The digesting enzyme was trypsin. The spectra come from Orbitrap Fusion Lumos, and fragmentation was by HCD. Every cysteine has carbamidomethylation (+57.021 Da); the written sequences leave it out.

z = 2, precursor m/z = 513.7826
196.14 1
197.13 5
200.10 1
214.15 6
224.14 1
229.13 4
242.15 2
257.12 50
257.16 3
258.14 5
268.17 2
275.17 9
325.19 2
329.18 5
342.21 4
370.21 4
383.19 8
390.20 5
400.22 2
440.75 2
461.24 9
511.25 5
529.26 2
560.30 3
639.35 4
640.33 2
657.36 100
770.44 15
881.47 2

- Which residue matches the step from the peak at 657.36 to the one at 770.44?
  The separation is 113.08, consistent with leucine or isoleucine (L/I) at residue mass 113.08.

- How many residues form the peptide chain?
  Peptide length = 10 residues.

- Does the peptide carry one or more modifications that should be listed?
  No modification to report.

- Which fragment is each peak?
  y2 +QK = 275.17 | y3 +D = 390.20 | y4 +A = 461.24 | y5 +V = 560.30 | y6 +P = 657.36 | y6(2+) = 329.18 | y7 +I = 770.44 | b3 +GAQ = 257.12 | b4 +I = 370.21 | y2-H2O = 257.16 | y2-NH3 = 258.14 | y6-H2O = 639.35 | y6-NH3 = 640.33 | y8-NH3 = 881.47 | y8-H2O(2+) = 440.75 | a3 = 229.13 | a4 = 342.21 | internal PV = 197.13 | internal AQ = 200.10 | internal QI-CO = 214.15 | internal QI = 242.15 | internal PVA = 268.17 | internal PVAD = 383.19 | internal PVADQ = 511.25

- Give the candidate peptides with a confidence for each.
  GAQIPVADQK - 0.99

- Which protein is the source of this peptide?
  Dolichyl-phosphate-mannose--protein mannosyltransferase (CTHT_0011540, G0S0X1, Chaetomium thermophilum), residues 802 to 811.

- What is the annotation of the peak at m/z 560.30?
  The ion at m/z 560.30 is y5, corresponding to the last 5 residues (VADQK), charge 1+.

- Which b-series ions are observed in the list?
  b3 and b4.

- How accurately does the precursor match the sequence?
  Computed m/z 513.7826, giving +0.1 ppm error.